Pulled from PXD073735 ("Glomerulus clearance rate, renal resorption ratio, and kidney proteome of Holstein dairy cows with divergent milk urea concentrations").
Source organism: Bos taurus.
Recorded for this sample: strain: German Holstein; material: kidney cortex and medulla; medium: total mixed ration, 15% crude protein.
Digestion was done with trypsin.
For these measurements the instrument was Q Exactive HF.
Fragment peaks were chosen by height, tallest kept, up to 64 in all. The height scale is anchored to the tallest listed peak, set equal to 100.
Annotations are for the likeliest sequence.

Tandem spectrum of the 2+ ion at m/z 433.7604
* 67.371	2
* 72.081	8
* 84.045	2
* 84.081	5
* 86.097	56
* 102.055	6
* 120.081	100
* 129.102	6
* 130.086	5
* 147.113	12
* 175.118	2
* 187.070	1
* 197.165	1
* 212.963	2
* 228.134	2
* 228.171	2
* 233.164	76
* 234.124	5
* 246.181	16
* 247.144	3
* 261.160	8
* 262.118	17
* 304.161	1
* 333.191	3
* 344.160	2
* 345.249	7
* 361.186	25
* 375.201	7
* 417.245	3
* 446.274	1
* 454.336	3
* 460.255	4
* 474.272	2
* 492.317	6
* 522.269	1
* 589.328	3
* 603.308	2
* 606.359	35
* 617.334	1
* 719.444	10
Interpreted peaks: y1 +K = 147.113; y2 +V = 246.181; y3 +V = 345.249; y4 +F = 492.317; y5 +N = 606.359; y6 +I = 719.444; b2 +FI = 261.160; b3 +N = 375.201; b4 +F = 522.269; y1-H2O = 129.102; y1-NH3 = 130.086; y2-H2O = 228.171; y5-NH3 = 589.328; a2 = 233.164; internal-IN = 228.134; internal-NF-CO = 234.124; internal-FV = 247.144; internal-NF = 262.118; internal-NFV = 361.186; internal-NFVV = 460.255; internal-INFV = 474.272; imm(V) = 72.081; imm(K-NH3) = 84.081; imm(L/I) = 86.097; imm(F) = 120.081
Putative peptide: FINFVVK (0.99)
Mass error: +0.1 ppm
Cleavages seen: 6 of 6
Protein's organism: Bos taurus
Measured neutral mass: 865.506 Da